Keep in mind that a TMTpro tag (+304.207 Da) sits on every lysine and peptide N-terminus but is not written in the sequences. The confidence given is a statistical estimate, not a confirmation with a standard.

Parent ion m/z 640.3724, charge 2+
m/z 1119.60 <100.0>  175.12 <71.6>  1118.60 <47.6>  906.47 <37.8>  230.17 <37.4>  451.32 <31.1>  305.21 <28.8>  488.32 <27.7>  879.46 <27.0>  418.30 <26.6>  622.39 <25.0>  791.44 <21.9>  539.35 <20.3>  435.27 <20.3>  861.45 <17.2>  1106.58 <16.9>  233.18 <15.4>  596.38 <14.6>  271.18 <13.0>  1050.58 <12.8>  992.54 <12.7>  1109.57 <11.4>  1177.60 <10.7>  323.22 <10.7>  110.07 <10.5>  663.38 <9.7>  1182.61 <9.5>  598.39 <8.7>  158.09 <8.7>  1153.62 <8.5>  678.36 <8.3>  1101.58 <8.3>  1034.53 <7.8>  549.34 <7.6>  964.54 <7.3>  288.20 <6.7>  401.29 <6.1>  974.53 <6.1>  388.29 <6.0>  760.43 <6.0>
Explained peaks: {"y1-NH3+": 158.09, "y1+": 175.12, "y2-NH3+": 271.18, "y2+": 288.20, "intact tag": 305.21, "y3+": 401.29, "b1+": 418.30, "y4+": 488.32, "b2+": 549.34, "b3+": 663.38, "b5-H2O+": 861.45, "b5+": 879.46, "a6+": 964.54, "b6-H2O+": 974.53, "b6+": 992.54}
Top hit: IMNESILR
Conf.: 0.99
Calculated monoisotopic mass: 1278.7290 Da
Explained intensity: 35%
Backbone bonds with an ion: 7 of 7
From protein: Antiviral innate immune response receptor RIG-I (Rigi, Q6Q899)
Protein positions: 761-768
Precursor neutral mass: 1278.730 Da
Stretches of unproven order: none

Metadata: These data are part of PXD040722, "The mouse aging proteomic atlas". The sample was taken from Mus musculus. Experimental condition: strain: C57BL/6J; genotype: wild type; mixed in run: ages 6, 15, 24 and 30 months. The peptides result from digestion with trypsin. Spectra were acquired on Orbitrap Fusion Lumos.